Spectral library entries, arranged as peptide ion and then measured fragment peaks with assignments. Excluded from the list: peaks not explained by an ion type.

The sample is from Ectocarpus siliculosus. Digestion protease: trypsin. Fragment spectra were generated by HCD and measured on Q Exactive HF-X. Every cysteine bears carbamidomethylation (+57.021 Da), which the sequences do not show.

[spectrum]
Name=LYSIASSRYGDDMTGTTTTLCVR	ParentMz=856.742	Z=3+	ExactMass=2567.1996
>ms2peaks
m/z 249.16 intensité 89 = a2, m/z 277.15 intensité 44 = b2, m/z 346.18 intensité 35 = b3-H2O, m/z 364.19 intensité 34 = b3,
m/z 434.22 intensité 15 = y3, m/z 547.30 intensité 12 = y4, m/z 648.36 intensité 25 = y5, m/z 749.40 intensité 39 = y6,
m/z 850.44 intensité 38 = y7, m/z 951.50 intensité 19 = y8, m/z 967.44 intensité 12 = y17(2+), m/z 1008.51 intensité 54 = y9,
m/z 1010.96 intensité 34 = y18(2+), m/z 1037.47 intensité 18 = y19-H2O(2+), m/z 1046.48 intensité 66 = y19(2+), m/z 1103.02 intensité 21 = y20(2+),
m/z 1137.54 intensité 19 = y21-H2O(2+), m/z 1138.03 intensité 23 = y21-NH3(2+), m/z 1146.54 intensité 100 = y21(2+), m/z 1240.59 intensité 14 = y11,
m/z 1328.60 intensité 18 = b12, m/z 1337.60 intensité 11 = y12-H2O, m/z 1355.61 intensité 10 = y12, m/z 1459.63 intensité 16 = b13
Reliability: very strong, 99%

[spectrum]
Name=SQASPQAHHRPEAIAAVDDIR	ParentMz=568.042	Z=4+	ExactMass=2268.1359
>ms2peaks
m/z 175.12 intensité 29 = y1, m/z 199.07 intensité 9 = b2-NH3, m/z 216.10 intensité 35 = b2, m/z 287.13 intensité 6 = b3,
m/z 288.20 intensité 100 = y2, m/z 297.16 intensité 6 = int. PQA, m/z 403.23 intensité 10 = y3, m/z 518.25 intensité 17 = y4,
m/z 617.33 intensité 14 = y5, m/z 632.67 intensité 34 = y17(3+), m/z 661.68 intensité 13 = y18(3+), m/z 663.36 intensité 9 = y12(2+),
m/z 685.35 intensité 26 = y19(3+), m/z 688.37 intensité 15 = y6, m/z 731.89 intensité 16 = y13(2+), m/z 759.40 intensité 16 = y7,
m/z 791.39 intensité 6 = b15(2+), m/z 800.42 intensité 16 = y14(2+), m/z 835.93 intensité 12 = y15(2+), m/z 836.44 intensité 15 = y15(2+)+i,
m/z 899.97 intensité 6 = y16(2+), m/z 900.46 intensité 8 = y16(2+)+i, m/z 948.49 intensité 8 = y17(2+), m/z 948.99 intensité 12 = y17(2+)+i,
m/z 1169.60 intensité 6 = y11
Reliability: very strong, 99%

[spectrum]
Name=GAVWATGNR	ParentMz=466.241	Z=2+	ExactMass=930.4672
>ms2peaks
m/z 72.08 intensité 100 = imm. V, m/z 74.06 intensité 10 = imm. T, m/z 87.06 intensité 8 = imm. N, m/z 101.07 intensité 12 = a2,
m/z 112.09 intensité 6 = imm. R-NH3, m/z 129.07 intensité 10 = b2, m/z 158.09 intensité 8 = y1-NH3, m/z 159.09 intensité 57 = imm. W,
m/z 175.12 intensité 31 = y1, m/z 200.14 intensité 7 = a3, m/z 228.13 intensité 22 = b3, m/z 343.67 intensité 5 = y6-H2O(2+),
m/z 344.16 intensité 20 = y6-NH3(2+), m/z 346.18 intensité 13 = y3, m/z 352.68 intensité 7 = y6(2+), m/z 414.22 intensité 5 = b4,
m/z 447.23 intensité 39 = y4, m/z 500.26 intensité 4 = y5-H2O, m/z 518.27 intensité 78 = y5, m/z 686.34 intensité 4 = y6-H2O,
m/z 704.35 intensité 52 = y6
Reliability: very strong, 99%

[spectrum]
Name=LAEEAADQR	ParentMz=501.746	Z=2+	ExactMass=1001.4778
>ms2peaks
m/z 84.05 intensité 6 = imm. E-H2O, m/z 86.10 intensité 100 = imm. L/I, m/z 88.04 intensité 7 = imm. D, m/z 101.07 intensité 3 = imm. Q,
m/z 102.06 intensité 18 = imm. E, m/z 112.09 intensité 4 = imm. R-NH3, m/z 157.13 intensité 81 = a2, m/z 158.09 intensité 4 = y1-NH3,
m/z 159.08 intensité 6 = int. AD-CO, m/z 173.09 intensité 13 = int. AE-CO, m/z 175.12 intensité 26 = y1, m/z 185.13 intensité 79 = b2,
m/z 187.07 intensité 4 = int. AD, m/z 201.09 intensité 19 = int. AE, m/z 231.10 intensité 5 = int. EE-CO, m/z 241.08 intensité 9 = int. EE-H2O,
m/z 259.09 intensité 10 = int. EE, m/z 280.64 intensité 4 = y5(2+), m/z 286.15 intensité 5 = y2-NH3, m/z 303.18 intensité 83 = y2,
m/z 312.12 intensité 14 = int. AEE-H2O, m/z 314.17 intensité 12 = b3, m/z 330.13 intensité 9 = int. AEE, m/z 401.17 intensité 7 = y3-NH3,
m/z 418.20 intensité 21 = y3, m/z 471.24 intensité 6 = y4-H2O, m/z 472.21 intensité 4 = y4-NH3, m/z 489.24 intensité 31 = y4,
m/z 560.28 intensité 47 = y5, m/z 671.31 intensité 6 = y6-H2O, m/z 672.30 intensité 3 = y6-NH3, m/z 689.32 intensité 36 = y6,
m/z 800.35 intensité 7 = y7-H2O, m/z 801.34 intensité 7 = y7-NH3, m/z 818.36 intensité 50 = y7, m/z 889.40 intensité 22 = y8
Reliability: very strong, 99%

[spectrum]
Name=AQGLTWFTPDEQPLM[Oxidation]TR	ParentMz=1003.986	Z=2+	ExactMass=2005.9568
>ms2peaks
m/z 159.09 intensité 9 = imm. W, m/z 175.12 intensité 10 = y1, m/z 183.08 intensité 10 = b2-NH3, m/z 200.10 intensité 27 = b2,
m/z 257.12 intensité 47 = b3, m/z 260.14 intensité 5 = int. TW-CO, m/z 272.16 intensité 10 = int. GLT, m/z 276.17 intensité 6 = y2,
m/z 288.13 intensité 12 = int. TW, m/z 299.17 intensité 7 = int. QGL, m/z 342.21 intensité 17 = a4, m/z 370.21 intensité 9 = b4,
m/z 423.20 intensité 4 = y3, m/z 435.20 intensité 7 = int. TWF, m/z 443.27 intensité 4 = a5, m/z 453.25 intensité 8 = b5-H2O,
m/z 458.24 intensité 4 = int. GLTW, m/z 471.26 intensité 9 = b5, m/z 629.34 intensité 7 = a6, m/z 633.34 intensité 30 = y5,
m/z 639.33 intensité 13 = b6-H2O, m/z 640.32 intensité 6 = b6-NH3, m/z 657.34 intensité 7 = b6, m/z 761.40 intensité 15 = y6,
m/z 776.40 intensité 5 = a7, m/z 786.39 intensité 7 = b7-H2O, m/z 804.40 intensité 4 = b7, m/z 826.44 intensité 11 = y7-CH4SO,
m/z 887.44 intensité 9 = b8-H2O, m/z 888.44 intensité 5 = b8-NH3, m/z 890.44 intensité 19 = y7, m/z 905.45 intensité 6 = b8,
m/z 987.46 intensité 5 = y8-H2O, m/z 1038.52 intensité 45 = y9-CH4SO, m/z 1102.52 intensité 100 = y9, m/z 1139.57 intensité 28 = y10-CH4SO,
m/z 1185.56 intensité 4 = y10-H2O, m/z 1203.57 intensité 59 = y10, m/z 1286.64 intensité 28 = y11-CH4SO, m/z 1332.63 intensité 4 = y11-H2O,
m/z 1350.64 intensité 52 = y11, m/z 1472.71 intensité 16 = y12-CH4SO, m/z 1536.72 intensité 26 = y12, m/z 1573.77 intensité 12 = y13-CH4SO,
m/z 1637.76 intensité 19 = y13, m/z 1638.78 intensité 22 = y13+i
Reliability: very strong, 99%

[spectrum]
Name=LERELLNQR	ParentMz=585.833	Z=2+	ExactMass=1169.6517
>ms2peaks
m/z 84.04 intensité 11 = imm. E-H2O, m/z 86.10 intensité 78 = imm. L/I, m/z 87.06 intensité 8 = imm. N, m/z 101.07 intensité 15 = imm. Q,
m/z 102.06 intensité 11 = imm. E, m/z 112.09 intensité 30 = imm. R-NH3, m/z 157.11 intensité 8 = y1-H2O, m/z 158.09 intensité 19 = y1-NH3,
m/z 175.12 intensité 100 = y1, m/z 215.14 intensité 29 = a2, m/z 243.14 intensité 17 = b2, m/z 286.15 intensité 9 = y2-NH3,
m/z 399.23 intensité 9 = b3, m/z 400.19 intensité 11 = y3-NH3, m/z 417.22 intensité 16 = y3, m/z 456.26 intensité 11 = y7-NH3(2+),
m/z 464.77 intensité 88 = y7(2+), m/z 528.28 intensité 14 = b4, m/z 529.29 intensité 17 = y8(2+), m/z 530.30 intensité 25 = y4,
m/z 576.83 intensité 17 = precursor-H2O(2+), m/z 577.32 intensité 55 = precursor-NH3(2+), m/z 641.36 intensité 12 = b5, m/z 643.39 intensité 19 = y5,
m/z 754.44 intensité 31 = b6, m/z 772.43 intensité 35 = y6, m/z 868.48 intensité 20 = b7, m/z 911.50 intensité 22 = y7-NH3,
m/z 996.54 intensité 22 = b8, m/z 1040.53 intensité 10 = y8-NH3, m/z 1041.54 intensité 13 = y8-NH3+i
Reliability: very strong, 99%